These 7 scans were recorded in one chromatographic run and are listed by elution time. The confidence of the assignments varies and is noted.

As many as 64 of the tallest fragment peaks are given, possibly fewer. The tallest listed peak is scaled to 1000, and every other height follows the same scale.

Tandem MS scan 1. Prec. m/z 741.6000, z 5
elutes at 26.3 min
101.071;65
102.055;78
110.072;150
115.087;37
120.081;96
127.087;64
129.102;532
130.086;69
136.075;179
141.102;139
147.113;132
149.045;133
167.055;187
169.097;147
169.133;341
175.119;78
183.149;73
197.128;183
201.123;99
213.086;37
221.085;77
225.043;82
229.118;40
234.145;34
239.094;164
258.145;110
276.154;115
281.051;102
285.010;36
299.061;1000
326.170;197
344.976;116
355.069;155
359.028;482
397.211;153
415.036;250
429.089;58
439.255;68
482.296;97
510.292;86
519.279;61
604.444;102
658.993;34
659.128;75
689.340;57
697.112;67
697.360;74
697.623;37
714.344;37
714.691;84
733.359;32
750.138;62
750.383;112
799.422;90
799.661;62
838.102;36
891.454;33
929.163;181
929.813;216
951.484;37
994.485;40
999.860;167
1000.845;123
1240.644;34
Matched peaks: y1 (147.113) | y2 (276.154) | y4 (519.279) | y7 (891.454) | y22+++ (929.163) | y24+++ (999.860) | b2 (169.097) | b4 (397.211) | b5 (510.292) | y1-H2O (129.102) | y1-NH3 (130.086) | y2-H2O (258.145) | a2 (141.102) | a5 (482.296) | imm(Q) (101.071) | imm(E) (102.055)
Putative IDs:
- APLDIPVPDPVKEKEKEERKKQQEKEDKDEK at M+1 [90%]
Chemical formula: C160H268N44O56
Intensity explained: 27%
From protein: Proteasome activator complex subunit 1 (PSME1, Q06323)
Species: Homo sapiens

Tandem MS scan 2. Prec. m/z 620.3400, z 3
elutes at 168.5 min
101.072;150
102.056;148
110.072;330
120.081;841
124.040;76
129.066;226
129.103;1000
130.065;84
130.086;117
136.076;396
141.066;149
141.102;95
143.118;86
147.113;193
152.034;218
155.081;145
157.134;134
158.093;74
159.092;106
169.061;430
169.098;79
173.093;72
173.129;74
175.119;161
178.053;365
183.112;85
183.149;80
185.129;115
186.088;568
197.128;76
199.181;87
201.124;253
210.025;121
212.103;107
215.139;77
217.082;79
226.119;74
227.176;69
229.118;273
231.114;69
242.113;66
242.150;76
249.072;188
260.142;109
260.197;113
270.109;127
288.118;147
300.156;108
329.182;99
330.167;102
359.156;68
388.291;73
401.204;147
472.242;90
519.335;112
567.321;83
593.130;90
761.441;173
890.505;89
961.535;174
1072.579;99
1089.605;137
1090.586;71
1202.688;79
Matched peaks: y1 (147.113) | y2 (260.197) | y3 (388.291) | y4 (519.335) | y7 (890.505) | y8 (961.535) | y9 (1089.605) | y10 (1202.688) | b2 (186.088) | y1-H2O (129.103) | y1-NH3 (130.086) | y9-NH3 (1072.579) | b2-NH3 (169.061) | a2 (158.093) | int(ATD-H2O) (270.109) | int(ATD) (288.118) | int(DIA) (300.156) | int(TDI) (330.167) | int(ATDI) (401.204) | imm(Q) (101.072) | imm(E) (102.056)
Putative IDs:
- GQATDIAIQAEEIMKLK [90%]
Chemical formula: C80H139N21O27S
Intensity explained: 40%
From protein: ATP-dependent Clp protease proteolytic subunit, mitochondrial (CLPP, Q16740)
Species: Homo sapiens

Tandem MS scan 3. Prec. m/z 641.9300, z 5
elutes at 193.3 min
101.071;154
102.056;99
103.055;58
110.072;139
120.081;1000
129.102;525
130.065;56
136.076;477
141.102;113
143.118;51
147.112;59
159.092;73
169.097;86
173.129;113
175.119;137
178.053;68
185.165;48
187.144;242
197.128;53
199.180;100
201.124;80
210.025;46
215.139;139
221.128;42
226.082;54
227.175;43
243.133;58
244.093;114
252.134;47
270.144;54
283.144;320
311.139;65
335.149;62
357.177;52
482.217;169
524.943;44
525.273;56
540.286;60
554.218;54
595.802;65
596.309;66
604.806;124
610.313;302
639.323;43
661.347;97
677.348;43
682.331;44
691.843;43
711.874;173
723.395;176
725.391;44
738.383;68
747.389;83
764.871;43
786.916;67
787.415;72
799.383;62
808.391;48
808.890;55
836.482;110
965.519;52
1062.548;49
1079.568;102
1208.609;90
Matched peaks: y1 (175.119) | y2 (335.149) | y3 (482.217) | y4 (610.313) | y5 (723.395) | y6 (836.482) | y7 (965.519) | y8 (1079.568) | y8++ (540.286) | y9 (1208.609) | y9++ (604.806) | y10++ (661.347) | y11++ (711.874) | y12++ (747.389) | b2 (311.139) | b4 (554.218) | b12++ (764.871) | b13++ (808.391) | y8-NH3 (1062.548) | y9-H2O++ (595.802) | y12-H2O++ (738.383) | y13-H2O++ (786.916) | y13-NH3++ (787.415) | b11-H2O++ (682.331) | b13-H2O++ (799.383) | a2 (283.144) | int(PA-CO) (141.102) | int(PA) (169.097) | int(VT-CO) (173.129) | int(TI-CO) (187.144) | int(TI-H2O) (197.128) | int(LI-CO) (199.180) | int(VT) (201.124) | int(TI) (215.139) | int(LI) (227.175) | int(IE) (243.133) | int(QD) (244.093) | int(PAT-H2O) (252.134) | int(PAT) (270.144) | int(QDL) (357.177) | imm(Q) (101.071) | imm(E) (102.056) | imm(F) (120.081) | imm(Y) (136.076) | y9-H2O++ 13C (596.309) | b13++ 13C (808.890)
Putative IDs:
- FYQDLKDRDVTFSPATIENELIKFC(cam)R [90%]
Chemical formula: C144H221N37O44S
Intensity explained: 80%
From protein: Mesencephalic astrocyte-derived neurotrophic factor (MANF, P55145)
Species: Homo sapiens

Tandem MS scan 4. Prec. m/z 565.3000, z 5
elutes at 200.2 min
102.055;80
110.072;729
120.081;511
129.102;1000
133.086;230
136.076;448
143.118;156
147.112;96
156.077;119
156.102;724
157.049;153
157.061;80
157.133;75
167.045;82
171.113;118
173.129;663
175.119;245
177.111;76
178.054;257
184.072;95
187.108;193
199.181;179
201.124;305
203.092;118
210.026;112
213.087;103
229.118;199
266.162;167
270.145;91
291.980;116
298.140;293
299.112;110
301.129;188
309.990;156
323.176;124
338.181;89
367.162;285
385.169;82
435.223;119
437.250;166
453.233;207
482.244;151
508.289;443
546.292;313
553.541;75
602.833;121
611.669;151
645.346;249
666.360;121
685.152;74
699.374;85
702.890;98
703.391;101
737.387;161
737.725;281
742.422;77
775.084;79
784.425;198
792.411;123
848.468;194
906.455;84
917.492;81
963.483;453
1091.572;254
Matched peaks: y1 (175.119) | y2 (338.181) | y3 (437.250) | y4 (508.289) | y5 (645.346) | y5++ (323.176) | y6 (792.411) | y7 (906.455) | y8 (963.483) | y8++ (482.244) | y9 (1091.572) | y9++ (546.292) | y10++ (602.833) | y12++ (702.890) | y13++ (784.425) | y14++ (848.468) | y15+++ (611.669) | y18+++ (737.387) | y19+++ (775.084) | a2 (157.133) | int(AV-CO) (143.118) | int(AV) (171.113) | int(SI-CO) (173.129) | int(SI) (201.124) | int(LN(deam)) (229.118) | int(HK) (266.162) | int(YH) (301.129) | imm(H) (110.072) | imm(F) (120.081) | imm(Y) (136.076) | y12++ 13C (703.391) | y18+++ 13C (737.725)
Putative IDs:
- ALN(deam)SIIDVYHKYSLIKGNFHAVYR [70%]
- ALNSIIDVYHKYSLIKGNFHAVYR at M+1 [20%]
From protein: Protein S100-A8 (S100A8, P05109)
Species: Homo sapiens

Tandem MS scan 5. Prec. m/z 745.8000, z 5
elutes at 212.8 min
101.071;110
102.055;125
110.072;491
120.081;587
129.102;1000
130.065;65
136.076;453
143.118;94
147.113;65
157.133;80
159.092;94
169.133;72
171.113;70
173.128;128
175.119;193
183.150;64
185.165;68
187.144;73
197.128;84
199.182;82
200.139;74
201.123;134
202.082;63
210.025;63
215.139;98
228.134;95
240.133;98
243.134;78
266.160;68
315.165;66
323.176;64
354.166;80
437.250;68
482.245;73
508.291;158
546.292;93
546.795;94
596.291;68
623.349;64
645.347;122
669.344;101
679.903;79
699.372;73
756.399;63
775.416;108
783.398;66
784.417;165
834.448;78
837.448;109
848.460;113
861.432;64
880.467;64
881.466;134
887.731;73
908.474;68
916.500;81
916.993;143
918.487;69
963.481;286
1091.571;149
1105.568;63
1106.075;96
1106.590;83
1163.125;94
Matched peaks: y1 (175.119) | y3 (437.250) | y4 (508.291) | y5 (645.347) | y5++ (323.176) | y8 (963.481) | y8++ (482.245) | y9 (1091.571) | y9++ (546.292) | y13++ (784.417) | y14++ (848.460) | y15++ (916.993) | y18++ (1105.568) | y13-H2O++ (775.416) | y15-NH3++ (908.474) | b2-CH4SO (240.133) | int(AV-CO) (143.118) | int(AV) (171.113) | int(SI-CO) (173.128) | int(LT-CO) (187.144) | int(LT-H2O) (197.128) | int(KA) (200.139) | int(SI) (201.123) | int(NS) (202.082) | int(LT) (215.139) | int(LN) (228.134) | int(EL) (243.134) | int(HK) (266.160) | int(LNS) (315.165) | imm(E) (102.055) | imm(H) (110.072) | imm(F) (120.081) | imm(Y) (136.076) | y9++ 13C (546.795) | y18++ 13C (1106.075)
Putative IDs:
- (carb)-M(ox)LTELEKALNSIIDVYHKYSLIKGNFHAVYR [90%]
Chemical formula: C170H266N44O48S
Intensity explained: 61%
From protein: Protein S100-A8 (S100A8, P05109)
Species: Homo sapiens

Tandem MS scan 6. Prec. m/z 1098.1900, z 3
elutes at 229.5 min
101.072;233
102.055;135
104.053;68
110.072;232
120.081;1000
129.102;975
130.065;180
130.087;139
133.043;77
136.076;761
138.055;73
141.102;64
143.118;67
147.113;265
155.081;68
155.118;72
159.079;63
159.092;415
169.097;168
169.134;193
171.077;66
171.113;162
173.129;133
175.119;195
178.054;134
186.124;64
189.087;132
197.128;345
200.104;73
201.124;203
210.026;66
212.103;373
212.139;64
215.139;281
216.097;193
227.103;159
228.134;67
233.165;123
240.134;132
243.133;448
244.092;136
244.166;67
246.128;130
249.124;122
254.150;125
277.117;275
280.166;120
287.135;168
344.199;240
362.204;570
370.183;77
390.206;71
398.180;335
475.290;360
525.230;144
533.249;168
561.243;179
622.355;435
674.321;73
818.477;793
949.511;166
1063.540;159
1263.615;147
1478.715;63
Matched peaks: y1 (147.113) | y4 (362.204) | y5 (475.290) | y6 (622.355) | y8 (818.477) | y9 (949.511) | y10 (1063.540) | y14 (1478.715) | b2 (243.133) | b3 (390.206) | y1-H2O (129.102) | y1-NH3 (130.087) | y4-H2O (344.199) | a2 (215.139) | int(LG-CO) (143.118) | int(PV-CO) (169.134) | int(ST-H2O) (171.077) | int(LG) (171.113) | int(IS-CO) (173.129) | int(ST) (189.087) | int(PV) (197.128) | int(AQ) (200.104) | int(IS) (201.124) | int(SQ) (216.097) | int(LGG) (228.134) | int(EN) (244.092) | int(EF-CO) (249.124) | int(EF) (277.117) | int(SAQ) (287.135) | imm(Q) (101.072) | imm(E) (102.055) | imm(M) (104.053) | imm(F) (120.081) | imm(Y) (136.076) | imm(W) (159.092)
Putative IDs:
- LEFESAQFPN(deam)WYISTSQAENMPVFLGGTK [40%]
- LEFESAQ(deam)FPNWYISTSQAENMPVFLGGTK [30%]
- LEFESAQFPNWYISTSQ(deam)AENMPVFLGGTK [5%]
- LEFESAQFPNWYISTSQAEN(deam)MPVFLGGTK [5%]
From protein: Interleukin-1 beta (IL1B, P01584)
Species: Homo sapiens

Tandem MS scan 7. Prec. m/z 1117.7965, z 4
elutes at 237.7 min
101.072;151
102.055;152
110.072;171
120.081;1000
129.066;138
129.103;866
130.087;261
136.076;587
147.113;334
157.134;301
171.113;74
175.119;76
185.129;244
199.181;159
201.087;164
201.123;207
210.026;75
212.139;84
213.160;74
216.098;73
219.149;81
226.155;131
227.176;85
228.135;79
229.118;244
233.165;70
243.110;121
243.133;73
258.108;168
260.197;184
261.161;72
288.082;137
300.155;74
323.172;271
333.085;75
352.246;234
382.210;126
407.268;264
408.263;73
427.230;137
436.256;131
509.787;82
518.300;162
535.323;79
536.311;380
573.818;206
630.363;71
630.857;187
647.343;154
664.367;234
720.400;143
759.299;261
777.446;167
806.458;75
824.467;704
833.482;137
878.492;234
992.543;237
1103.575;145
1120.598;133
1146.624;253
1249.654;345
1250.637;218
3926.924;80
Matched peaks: y1 (147.113) | y2 (260.197) | y3 (407.268) | y4 (536.311) | y5 (664.367) | y6 (777.446) | y7 (878.492) | y8 (992.543) | y9 (1120.598) | y10 (1249.654) | b2 (185.129) | b5 (427.230) | b9 (824.467) | b11++ (509.787) | b12 (1146.624) | b12++ (573.818) | b13++ (630.363) | y1-H2O (129.103) | y1-NH3 (130.087) | y4-H2O (518.300) | y5-NH3 (647.343) | y9-NH3 (1103.575) | y34-H2O (3926.924) | b9-H2O (806.458) | a2 (157.134) | int(AG) (129.066) | int(AV) (171.113) | int(EA) (201.087) | int(VE-CO) (201.123) | int(IV) (213.160) | int(NT) (216.098) | int(PK) (226.155) | int(VE) (229.118) | int(LF-CO) (233.165) | int(QN) (243.110) | int(EL) (243.133) | int(EQ) (258.108) | int(LF) (261.161) | int(N(deam)GD) (288.082) | int(VEA) (300.155) | int(PPQ) (323.172) | int(C(cam)GD) (333.085) | int(PPQI) (436.256) | int(PPQIV) (535.323) | imm(Q) (101.072) | imm(E) (102.055) | imm(F) (120.081) | imm(Y) (136.076)
Putative IDs:
- ALAGNPKATPPQIVN(deam)GDQYC(cam)GDYELFVEAVEQNTLQEFLK [75%]
- ALAGNPKATPPQIVNGDQ(deam)YC(cam)GDYELFVEAVEQNTLQEFLK [10%]
From protein: SH3 domain-binding glutamic acid-rich-like protein 3 (SH3BGRL3, Q9H299)
Species: Homo sapiens

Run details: The analysed material came from Homo sapiens. The sample was digested using trypsin. Fragmentation type: HCD.